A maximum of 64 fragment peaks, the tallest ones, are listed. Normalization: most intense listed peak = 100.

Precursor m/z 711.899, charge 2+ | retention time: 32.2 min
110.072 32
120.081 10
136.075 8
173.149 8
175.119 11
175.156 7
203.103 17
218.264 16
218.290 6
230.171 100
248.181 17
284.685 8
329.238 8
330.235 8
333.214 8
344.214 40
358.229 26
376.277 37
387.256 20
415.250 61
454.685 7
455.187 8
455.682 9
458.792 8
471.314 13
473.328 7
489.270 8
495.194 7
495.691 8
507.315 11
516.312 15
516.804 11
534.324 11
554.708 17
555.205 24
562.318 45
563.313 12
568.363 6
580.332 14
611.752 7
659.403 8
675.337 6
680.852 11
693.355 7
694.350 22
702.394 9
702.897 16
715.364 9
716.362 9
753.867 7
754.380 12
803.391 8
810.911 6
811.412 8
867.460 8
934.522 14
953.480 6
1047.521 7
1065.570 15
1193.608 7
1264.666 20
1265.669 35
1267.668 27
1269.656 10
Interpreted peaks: {"y1+ +K[+229.1629]": 376.277, "y2+ +M": 507.315, "y6+": 934.522, "y7+ +M": 1065.570, "b1+ +[+229.1629]-Q": 358.229, "b2+ +M": 489.270, "b4+ +GE": 675.337, "b5+ +Q": 803.391, "b7+ +LM": 1047.521, "a1+": 330.235, "precursor-H2O++": 702.897, "tag ion": 230.171}
Potential peptides: {"[+229.1629]-QMGEQLMK[+229.1629]": "confident"}
Matched intensity: 26% | Bonds covered: 6 of 7 | Species: Rattus norvegicus | Measured neutral mass: 1421.783 Da | Order not shown by the fragments: G3-E4

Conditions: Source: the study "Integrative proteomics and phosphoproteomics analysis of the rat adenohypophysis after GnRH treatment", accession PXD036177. The sample was taken from Rattus norvegicus. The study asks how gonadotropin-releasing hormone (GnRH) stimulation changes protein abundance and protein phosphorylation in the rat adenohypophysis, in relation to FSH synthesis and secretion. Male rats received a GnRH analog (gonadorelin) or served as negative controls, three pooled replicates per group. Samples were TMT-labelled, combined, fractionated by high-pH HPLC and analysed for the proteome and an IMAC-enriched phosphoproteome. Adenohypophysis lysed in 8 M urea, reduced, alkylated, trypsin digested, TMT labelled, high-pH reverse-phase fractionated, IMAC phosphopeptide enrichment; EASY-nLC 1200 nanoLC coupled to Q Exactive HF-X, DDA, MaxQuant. Conditions of this sample: material: adenohypophysis; multiplexed conditions: negative control and GnRH (gonadorelin) treated. Protease used: trypsin. Fragment ions were generated by HCD.